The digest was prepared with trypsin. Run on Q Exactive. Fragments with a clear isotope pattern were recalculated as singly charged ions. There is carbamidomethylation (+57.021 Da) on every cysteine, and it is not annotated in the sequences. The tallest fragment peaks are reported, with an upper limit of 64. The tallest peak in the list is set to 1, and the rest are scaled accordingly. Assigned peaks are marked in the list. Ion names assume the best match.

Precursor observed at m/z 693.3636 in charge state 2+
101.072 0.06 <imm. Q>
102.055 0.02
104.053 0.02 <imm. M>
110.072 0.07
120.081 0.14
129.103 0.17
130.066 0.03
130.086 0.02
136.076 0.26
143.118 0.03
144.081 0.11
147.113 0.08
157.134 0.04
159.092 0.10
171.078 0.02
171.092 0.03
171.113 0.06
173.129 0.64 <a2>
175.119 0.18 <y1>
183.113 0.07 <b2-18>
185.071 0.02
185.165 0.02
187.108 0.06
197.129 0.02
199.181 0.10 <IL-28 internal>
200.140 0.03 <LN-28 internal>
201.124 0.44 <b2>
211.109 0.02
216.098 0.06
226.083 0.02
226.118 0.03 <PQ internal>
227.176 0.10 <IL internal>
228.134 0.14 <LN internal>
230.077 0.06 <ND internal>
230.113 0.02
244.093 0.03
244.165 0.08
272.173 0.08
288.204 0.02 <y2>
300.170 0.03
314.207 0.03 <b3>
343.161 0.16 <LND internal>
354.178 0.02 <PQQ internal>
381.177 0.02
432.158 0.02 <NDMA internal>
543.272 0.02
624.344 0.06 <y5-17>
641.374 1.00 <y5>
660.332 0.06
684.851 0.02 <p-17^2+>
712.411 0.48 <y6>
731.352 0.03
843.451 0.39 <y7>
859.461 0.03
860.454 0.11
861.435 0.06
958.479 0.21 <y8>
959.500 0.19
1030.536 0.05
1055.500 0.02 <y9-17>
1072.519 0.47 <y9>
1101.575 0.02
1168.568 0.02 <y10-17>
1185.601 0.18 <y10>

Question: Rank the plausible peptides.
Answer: SILNDMAPQQLR (prob. 0.99)

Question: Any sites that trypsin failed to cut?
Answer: Zero missed sites.